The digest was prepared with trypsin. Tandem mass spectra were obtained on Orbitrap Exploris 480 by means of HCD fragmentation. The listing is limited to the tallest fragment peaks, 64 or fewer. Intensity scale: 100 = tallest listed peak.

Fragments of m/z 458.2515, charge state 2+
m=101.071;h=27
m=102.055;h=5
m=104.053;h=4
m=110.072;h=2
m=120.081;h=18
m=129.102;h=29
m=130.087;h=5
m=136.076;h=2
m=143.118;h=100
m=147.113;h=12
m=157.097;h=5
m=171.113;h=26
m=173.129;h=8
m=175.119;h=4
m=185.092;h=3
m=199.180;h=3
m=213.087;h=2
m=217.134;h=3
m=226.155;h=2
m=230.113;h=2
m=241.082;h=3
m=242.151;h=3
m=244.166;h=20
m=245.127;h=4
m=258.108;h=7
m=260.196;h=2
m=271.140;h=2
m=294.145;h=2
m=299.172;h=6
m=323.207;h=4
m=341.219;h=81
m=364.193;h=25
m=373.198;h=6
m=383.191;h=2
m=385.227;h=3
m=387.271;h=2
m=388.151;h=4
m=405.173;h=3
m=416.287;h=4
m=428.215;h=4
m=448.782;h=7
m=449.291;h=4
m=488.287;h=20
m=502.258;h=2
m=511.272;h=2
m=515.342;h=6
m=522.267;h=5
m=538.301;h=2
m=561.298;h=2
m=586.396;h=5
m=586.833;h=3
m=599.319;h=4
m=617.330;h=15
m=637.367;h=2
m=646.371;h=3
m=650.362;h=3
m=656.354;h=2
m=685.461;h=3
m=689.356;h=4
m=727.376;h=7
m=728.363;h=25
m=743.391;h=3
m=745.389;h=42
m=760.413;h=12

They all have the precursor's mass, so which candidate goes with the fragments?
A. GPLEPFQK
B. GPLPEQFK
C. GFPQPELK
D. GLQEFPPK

D. Matched fragment ions of the b and y series: 1 for A, 1 for B, 2 for C and 10 for D.

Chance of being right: 0.99
Ions assigned: a(2) at 143.118, y(3) at 341.219, y(6) at 745.389, y(1)-H2O at 129.102, imm Q at 101.071, b(2) at 171.113, y(6)-NH3 at 728.363, y(6)-H2O++ at 364.193, y(2) at 244.166, y(4) at 488.287, imm F at 120.081, y(5) at 617.330, y(1) at 147.113, internal-QE at 258.108, y(6)-H2O at 727.376, y(6)++ at 373.198, b(3) at 299.172, imm E at 102.055, y(1)-NH3 at 130.087, internal-FP at 245.127, y(3)-H2O at 323.207, b(4) at 428.215, y(5)-H2O at 599.319, internal-FP-CO at 217.134, internal-LQ at 242.151, internal-QE-CO at 230.113, y(2)-H2O at 226.155